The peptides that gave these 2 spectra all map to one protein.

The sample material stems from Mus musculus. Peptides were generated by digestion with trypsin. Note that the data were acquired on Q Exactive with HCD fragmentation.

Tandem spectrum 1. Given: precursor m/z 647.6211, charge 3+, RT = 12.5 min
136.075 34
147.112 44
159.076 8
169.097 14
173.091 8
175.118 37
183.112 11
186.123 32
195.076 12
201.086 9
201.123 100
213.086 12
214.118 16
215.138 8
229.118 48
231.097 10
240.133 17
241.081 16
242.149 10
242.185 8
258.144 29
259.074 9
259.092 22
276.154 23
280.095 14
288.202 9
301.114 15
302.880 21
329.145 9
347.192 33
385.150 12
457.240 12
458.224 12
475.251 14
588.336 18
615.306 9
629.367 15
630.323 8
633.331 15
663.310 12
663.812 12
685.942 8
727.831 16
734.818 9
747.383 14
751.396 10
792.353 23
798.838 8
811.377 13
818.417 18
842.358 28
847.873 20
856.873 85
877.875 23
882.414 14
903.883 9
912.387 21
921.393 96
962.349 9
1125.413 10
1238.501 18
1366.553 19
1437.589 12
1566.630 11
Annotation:
- 147.112: y(1)
- 276.154: y(2)
- 347.192: y(3)
- 475.251: y(4)
- 588.336: y(5)
- 751.396: y(6)
- 663.310: y(10)^2
- 727.831: y(11)^2
- 792.353: y(12)^2
- 856.873: y(13)^2
- 921.393: y(14)^2
- 229.118: b(2)
- 258.144: y(2)-H2O
- 457.240: y(4)-H2O
- 458.224: y(4)-NH3
- 847.873: y(13)-H2O^2
- 912.387: y(14)-H2O^2
- 201.123: a(2)
- 173.091: internal AE-CO
- 201.086: internal AE
- 231.097: internal EE-CO
- 241.081: internal EE-H2O
- 242.149: internal LQ
- 259.092: internal EE
- 329.145: internal QAE
- 136.075: imm Y
- 663.812: y(10)^2 13C
Matches:
- VEEEEERC(cam)Q(deam)YLQAEK - 95%

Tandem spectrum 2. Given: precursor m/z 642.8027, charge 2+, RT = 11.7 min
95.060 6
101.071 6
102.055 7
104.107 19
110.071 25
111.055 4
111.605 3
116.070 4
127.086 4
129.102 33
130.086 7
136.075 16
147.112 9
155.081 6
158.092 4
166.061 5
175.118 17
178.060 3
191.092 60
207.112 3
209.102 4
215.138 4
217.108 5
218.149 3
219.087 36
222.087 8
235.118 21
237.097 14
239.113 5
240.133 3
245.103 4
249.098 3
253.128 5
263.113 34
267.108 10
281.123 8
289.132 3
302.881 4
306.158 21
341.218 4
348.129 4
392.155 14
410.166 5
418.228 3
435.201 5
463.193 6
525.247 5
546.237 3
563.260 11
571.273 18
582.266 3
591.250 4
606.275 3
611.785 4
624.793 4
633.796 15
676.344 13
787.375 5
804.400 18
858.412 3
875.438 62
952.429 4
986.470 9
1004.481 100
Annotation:
- 175.118: y(1)
- 306.158: y(2)
- 435.201: y(3)
- 563.260: y(4)
- 676.344: y(5)
- 804.400: y(6)
- 875.438: y(7)
- 1004.481: y(8)
- 571.273: y(9)^2
- 281.123: b(2)
- 410.166: b(3)
- 158.092: y(1)-NH3
- 289.132: y(2)-NH3
- 546.237: y(4)-NH3
- 787.375: y(6)-NH3
- 858.412: y(7)-NH3
- 986.470: y(8)-H2O
- 263.113: b(2)-H2O
- 392.155: b(3)-H2O
- 463.193: b(4)-H2O
- 591.250: b(5)-H2O
- 116.070: a(1)
- 253.128: a(2)
- 633.796: precursor-H2O^2
- 239.113: internal HE-CO
- 249.098: internal HE-H2O
- 267.108: internal HE
- 101.071: imm Q
- 102.055: imm E
- 110.071: imm H
Matches:
- (ac)-THEAQIQEMR - 90%

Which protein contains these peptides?
Myosin-9 (Myh9, Q8VDD5).